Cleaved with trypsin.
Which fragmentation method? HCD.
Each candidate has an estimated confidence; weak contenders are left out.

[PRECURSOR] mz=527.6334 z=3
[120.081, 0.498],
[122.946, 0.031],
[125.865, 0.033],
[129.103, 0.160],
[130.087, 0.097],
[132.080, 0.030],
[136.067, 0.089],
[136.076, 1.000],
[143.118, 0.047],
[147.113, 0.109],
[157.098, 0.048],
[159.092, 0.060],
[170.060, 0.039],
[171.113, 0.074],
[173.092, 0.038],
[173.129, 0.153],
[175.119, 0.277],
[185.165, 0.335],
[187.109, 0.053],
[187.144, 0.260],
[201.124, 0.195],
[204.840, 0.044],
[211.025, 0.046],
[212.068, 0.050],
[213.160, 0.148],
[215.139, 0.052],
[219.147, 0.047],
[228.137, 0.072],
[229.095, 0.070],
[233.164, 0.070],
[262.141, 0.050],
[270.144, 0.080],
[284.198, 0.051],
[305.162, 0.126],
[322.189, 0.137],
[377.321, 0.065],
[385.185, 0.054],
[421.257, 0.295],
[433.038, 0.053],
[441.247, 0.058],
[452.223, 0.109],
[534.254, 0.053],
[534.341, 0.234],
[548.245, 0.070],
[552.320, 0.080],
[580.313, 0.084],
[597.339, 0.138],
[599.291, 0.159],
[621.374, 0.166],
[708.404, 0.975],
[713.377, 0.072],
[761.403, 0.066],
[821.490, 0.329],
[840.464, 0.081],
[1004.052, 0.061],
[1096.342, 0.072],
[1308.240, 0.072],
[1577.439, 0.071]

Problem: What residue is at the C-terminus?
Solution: R, arginine.

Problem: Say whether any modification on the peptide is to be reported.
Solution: No.

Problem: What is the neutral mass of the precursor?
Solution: The value is 1579.878 Da, the product of (m/z − 1.00728) and 3.

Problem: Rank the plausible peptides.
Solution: LVGVNNYLSSLVFR, secure

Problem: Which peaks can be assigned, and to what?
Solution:
175.119 → y1+
322.189 → y2+
421.257 → y3+
534.341 → y4+
621.374 → y5+
708.404 → y6+
821.490 → y7+
213.160 → b2+
597.339 → b6+
305.162 → y2-NH3+
580.313 → b6-NH3+
185.165 → a2+
129.103 → int. VG-CO
157.098 → int. VG
173.129 → int. LS-CO
201.124 → int. LS
229.095 → int. NN
385.185 → int. GVNN
120.081 → immonium F
136.076 → immonium Y

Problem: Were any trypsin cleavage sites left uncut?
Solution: No.

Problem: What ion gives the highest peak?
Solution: Peak m/z 136.076 -> immonium Y: the immonium ion of tyrosine.

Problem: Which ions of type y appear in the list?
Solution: y1, y2, y3, y4, y5, y6 and y7.

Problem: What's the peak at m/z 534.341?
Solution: mz=534.341; ion=y4+; description=the last 4 residues (LVFR), charge 1+